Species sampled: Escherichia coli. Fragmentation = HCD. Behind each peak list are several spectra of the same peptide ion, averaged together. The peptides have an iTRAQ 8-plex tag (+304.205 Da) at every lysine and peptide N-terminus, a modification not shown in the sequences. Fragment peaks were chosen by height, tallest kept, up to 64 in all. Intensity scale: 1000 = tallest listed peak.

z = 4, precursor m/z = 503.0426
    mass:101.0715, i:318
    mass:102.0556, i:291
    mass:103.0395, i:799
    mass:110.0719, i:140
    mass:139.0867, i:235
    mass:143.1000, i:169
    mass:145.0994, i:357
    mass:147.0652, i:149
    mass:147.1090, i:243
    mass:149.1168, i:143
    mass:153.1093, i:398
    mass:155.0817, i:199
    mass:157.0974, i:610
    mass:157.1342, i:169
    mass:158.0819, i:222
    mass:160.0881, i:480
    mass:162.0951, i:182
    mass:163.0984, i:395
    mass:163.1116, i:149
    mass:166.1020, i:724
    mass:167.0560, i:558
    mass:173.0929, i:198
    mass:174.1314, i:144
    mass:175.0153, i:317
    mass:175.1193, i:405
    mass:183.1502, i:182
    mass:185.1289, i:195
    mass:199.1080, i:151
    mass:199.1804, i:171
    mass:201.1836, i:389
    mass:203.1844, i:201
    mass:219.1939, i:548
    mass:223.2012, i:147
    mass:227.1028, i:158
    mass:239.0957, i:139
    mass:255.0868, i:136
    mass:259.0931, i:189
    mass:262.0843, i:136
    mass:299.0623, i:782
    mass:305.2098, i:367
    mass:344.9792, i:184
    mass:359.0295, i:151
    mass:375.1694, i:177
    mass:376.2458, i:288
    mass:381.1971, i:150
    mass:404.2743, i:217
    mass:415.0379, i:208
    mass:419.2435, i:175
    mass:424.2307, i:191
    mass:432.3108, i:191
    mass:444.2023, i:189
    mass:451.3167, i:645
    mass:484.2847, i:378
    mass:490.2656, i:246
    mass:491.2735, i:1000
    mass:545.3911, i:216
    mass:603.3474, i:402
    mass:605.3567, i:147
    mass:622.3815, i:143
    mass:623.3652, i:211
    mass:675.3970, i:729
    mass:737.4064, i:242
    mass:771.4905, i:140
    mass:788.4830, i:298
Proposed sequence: ADIAIIATAQN[Deamidated]GNK, probability 0.90 / ADIAIIATAQNGN[Deamidated]K, probability 0.10
Molecular formula: C73[13C]14H149N23[15N]2O28
Marked peaks for the leading candidate:
101.0715	Q immonium
305.2098	cleaved tag
376.2458	b1
451.3167	y1
491.2735	b2
605.3567	y3-NH3
622.3815	y3
675.3970	b4
737.4064	y4
788.4830	b5